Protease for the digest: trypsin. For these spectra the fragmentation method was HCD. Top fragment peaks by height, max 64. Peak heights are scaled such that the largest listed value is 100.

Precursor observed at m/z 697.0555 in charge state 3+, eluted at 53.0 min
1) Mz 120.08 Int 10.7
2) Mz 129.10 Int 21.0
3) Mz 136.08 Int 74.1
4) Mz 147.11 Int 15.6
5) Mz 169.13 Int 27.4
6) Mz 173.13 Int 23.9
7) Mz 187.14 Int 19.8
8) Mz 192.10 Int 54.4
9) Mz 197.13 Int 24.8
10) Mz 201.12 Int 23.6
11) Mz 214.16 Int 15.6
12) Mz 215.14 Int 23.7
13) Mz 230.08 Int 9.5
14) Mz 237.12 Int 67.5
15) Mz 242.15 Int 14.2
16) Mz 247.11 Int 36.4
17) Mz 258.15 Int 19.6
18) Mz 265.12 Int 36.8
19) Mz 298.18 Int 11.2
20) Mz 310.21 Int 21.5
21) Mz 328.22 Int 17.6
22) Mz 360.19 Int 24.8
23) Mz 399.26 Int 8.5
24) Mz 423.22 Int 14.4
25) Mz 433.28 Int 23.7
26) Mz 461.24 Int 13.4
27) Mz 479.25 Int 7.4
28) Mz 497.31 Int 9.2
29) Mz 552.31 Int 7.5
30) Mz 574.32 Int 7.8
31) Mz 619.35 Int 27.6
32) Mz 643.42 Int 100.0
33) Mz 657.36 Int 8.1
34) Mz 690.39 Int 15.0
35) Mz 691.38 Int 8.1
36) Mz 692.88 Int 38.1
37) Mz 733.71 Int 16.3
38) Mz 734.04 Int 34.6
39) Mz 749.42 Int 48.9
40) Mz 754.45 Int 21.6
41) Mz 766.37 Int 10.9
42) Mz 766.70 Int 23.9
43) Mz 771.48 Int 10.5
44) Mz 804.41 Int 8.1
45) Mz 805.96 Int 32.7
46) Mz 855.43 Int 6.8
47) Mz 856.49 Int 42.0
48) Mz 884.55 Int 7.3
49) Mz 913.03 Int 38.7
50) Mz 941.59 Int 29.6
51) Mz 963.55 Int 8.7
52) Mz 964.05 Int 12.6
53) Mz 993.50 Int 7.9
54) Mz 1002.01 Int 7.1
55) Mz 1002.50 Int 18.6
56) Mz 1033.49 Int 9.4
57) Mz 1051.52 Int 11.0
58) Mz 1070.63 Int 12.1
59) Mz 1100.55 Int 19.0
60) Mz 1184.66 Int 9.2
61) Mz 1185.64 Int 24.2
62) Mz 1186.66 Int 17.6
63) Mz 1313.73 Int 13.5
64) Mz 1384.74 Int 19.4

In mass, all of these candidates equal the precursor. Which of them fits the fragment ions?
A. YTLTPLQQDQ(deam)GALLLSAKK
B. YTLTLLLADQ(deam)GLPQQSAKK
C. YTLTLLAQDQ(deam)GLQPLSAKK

C

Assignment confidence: 0.90
Next best: YTLTLLAQ(deam)DQGLQPLSAKK [0.10]
Peaks accounted for for the leading candidate:
- 147.11: y1
- 433.28: y4
- 643.42: y6
- 771.48: y7
- 884.55: y8
- 941.59: y9
- 1070.63: y10
- 1185.64: y11
- 657.36: y12 2+
- 1384.74: y13
- 692.88: y13 2+
- 749.42: y14 2+
- 805.96: y15 2+
- 856.49: y16 2+
- 913.03: y17 2+
- 963.55: y18 2+
- 265.12: b2
- 479.25: b4
- 129.10: y1-H2O
- 754.45: y7-NH3
- 247.11: b2-H2O
- 360.19: b3-H2O
- 461.24: b4-H2O
- 574.32: b5-H2O
- 237.12: a2
- 691.38: parent-NH3 3+
- 173.13: internal LS-CO
- 187.14: internal TL-CO
- 197.13: internal TL-H2O
- 201.12: internal LS
- 214.16: internal LQ-CO
- 215.14: internal TL
- 242.15: internal LQ
- 298.18: internal PLS
- 310.21: internal LTL-H2O
- 328.22: internal LTL
- 399.26: internal TLLA
- 497.31: internal PLSAK
- 136.08: imm. Y
- 964.05: y18 2+ 13C